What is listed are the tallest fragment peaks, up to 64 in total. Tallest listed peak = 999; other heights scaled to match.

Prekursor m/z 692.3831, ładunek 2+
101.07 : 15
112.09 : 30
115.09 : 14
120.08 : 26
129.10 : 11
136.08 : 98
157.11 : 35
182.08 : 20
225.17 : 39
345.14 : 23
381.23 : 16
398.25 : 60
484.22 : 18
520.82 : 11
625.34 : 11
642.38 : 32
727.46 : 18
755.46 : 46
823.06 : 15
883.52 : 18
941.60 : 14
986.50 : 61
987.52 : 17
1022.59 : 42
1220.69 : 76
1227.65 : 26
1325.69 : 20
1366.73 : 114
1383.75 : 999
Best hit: RLQPFLQRYY [99%]
Monoisotopic mass: 1382.7459 Da
Precursor mass error: +4.1 ppm
Share of listed intensity explained: 81%
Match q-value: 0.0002
Protein's organism: Homo sapiens
Stretches of unproven order: L2-Q3, P4-F5
Annotated peaks:
101.07 → Imm-Q
112.09 → Imm-R-NH3
120.08 → Imm-F
136.08 → Imm-Y
182.08 → y1
345.14 → y2
381.23 → b3-NH3
398.25 → b3
484.22 → y3-NH3
625.34 → b5-NH3
642.38 → b5
727.46 → a6
755.46 → b6
883.52 → b7
986.50 → y7
1022.59 → b8-NH3
1227.65 → y9
1383.75 → prec

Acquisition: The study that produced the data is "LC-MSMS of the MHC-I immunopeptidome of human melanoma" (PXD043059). The sample was taken from Homo sapiens. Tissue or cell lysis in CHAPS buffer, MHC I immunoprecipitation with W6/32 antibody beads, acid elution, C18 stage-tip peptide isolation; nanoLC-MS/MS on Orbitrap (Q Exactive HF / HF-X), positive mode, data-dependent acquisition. Conditions of this sample: extract: MHC class I immunoprecipitated peptides. The peptides were measured without protease digestion.